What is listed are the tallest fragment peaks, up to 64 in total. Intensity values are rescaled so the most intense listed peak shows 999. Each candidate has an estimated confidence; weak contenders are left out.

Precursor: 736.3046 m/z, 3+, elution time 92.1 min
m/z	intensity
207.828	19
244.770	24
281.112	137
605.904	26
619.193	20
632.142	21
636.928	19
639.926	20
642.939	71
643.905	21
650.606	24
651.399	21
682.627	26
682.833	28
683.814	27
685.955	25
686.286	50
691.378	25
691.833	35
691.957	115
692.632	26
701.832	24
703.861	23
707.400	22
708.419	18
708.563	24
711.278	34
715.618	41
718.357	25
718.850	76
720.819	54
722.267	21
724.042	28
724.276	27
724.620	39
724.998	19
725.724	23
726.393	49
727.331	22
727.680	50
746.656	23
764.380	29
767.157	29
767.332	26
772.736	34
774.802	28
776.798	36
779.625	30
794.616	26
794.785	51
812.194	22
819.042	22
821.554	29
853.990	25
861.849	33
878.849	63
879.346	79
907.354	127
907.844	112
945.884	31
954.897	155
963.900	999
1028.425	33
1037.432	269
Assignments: y2+ = 281.112 | b12++ = 711.278 | b13++ = 776.798 | b15++ = 878.849 | b16++ = 907.354 | b17++ = 963.900 | b18++ = 1037.432 | b17-H2O++ = 954.897 | b18-H2O++ = 1028.425 | b15++ isotope = 879.346
Putative peptide: EKKEESEESDDDMGFGLFD
Chance of being right: 0.90
Lower-ranked matches: -
Modifications: none; Calculated monoisotopic mass: 2205.8896 Da; Share of listed intensity explained: 52%; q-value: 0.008; Protein match: Large ribosomal subunit protein P2 (RPLP2, P05387); Position in protein: 97-115; Precursor neutral mass: 2205.892 Da

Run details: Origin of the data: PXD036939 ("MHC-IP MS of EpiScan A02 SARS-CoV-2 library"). Species in the dataset: Homo sapiens and Severe acute respiratory syndrome coronavirus 2. Experimental condition: strain: HEK293T (HLA-A*02:01 EpiScan); material: cells; genotype: expressing SARS-CoV-2 peptide library; treatment: sorted on surface MHC-I; extract: MHC-I immunoprecipitation (W6/32), acid eluted peptides. The peptides were not produced by a protease digestion step. Precursors were fragmented using CID; instrument: Orbitrap Fusion Lumos.